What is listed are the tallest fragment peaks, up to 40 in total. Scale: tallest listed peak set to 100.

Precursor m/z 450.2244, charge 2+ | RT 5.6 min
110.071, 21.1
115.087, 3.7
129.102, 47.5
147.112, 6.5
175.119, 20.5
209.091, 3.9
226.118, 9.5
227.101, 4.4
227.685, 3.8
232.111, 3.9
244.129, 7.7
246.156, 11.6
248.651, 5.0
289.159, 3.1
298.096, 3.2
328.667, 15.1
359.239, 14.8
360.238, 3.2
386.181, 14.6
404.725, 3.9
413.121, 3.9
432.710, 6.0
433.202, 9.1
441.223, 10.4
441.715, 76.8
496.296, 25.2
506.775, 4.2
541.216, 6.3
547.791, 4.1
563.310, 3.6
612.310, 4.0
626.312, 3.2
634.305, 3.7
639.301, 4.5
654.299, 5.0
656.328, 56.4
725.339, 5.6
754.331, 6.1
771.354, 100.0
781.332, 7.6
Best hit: KDC[Carbamidomethyl]HLAR
P(correct): 90%
Modified residues: carbamidomethylation on C3
Formula: C36H62N14O11S
Precursor error: -11.2 ppm
Share of listed intensity explained: 77%
Bonds covered: 6 of 6
Species: Homo sapiens
Precursor neutral mass: 898.434 Da
Order not shown by the fragments: none
Assigned peaks: 175.119 is y1 +R, 246.156 is y2 +A, 359.239 is y3 +L, 496.296 is y4 +H, 248.651 is y4++, 656.328 is y5 +C[Carbamidomethyl], 328.667 is y5++, 771.354 is y6 +D, 386.181 is y6++, 244.129 is b2 +KD, 541.216 is b4 +C[Carbamidomethyl]H, 654.299 is b5 +L, 725.339 is b6 +A, 639.301 is y5-NH3, 754.331 is y6-NH3, 226.118 is b2-H2O, 227.101 is b2-NH3, 441.223 is parent-H2O++, 441.715 is parent-NH3++, 298.096 is internal C[Carbamidomethyl]H, 413.121 is internal DC[Carbamidomethyl]H, 110.071 is immonium H

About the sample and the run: Sample organism: Homo sapiens. The sample: material: colon biopsy tissue; clinical group: severe ulcerative colitis; treatment: none (no infliximab history). Protease used: trypsin. Fragmentation by HCD; spectra measured on Orbitrap Exploris 480.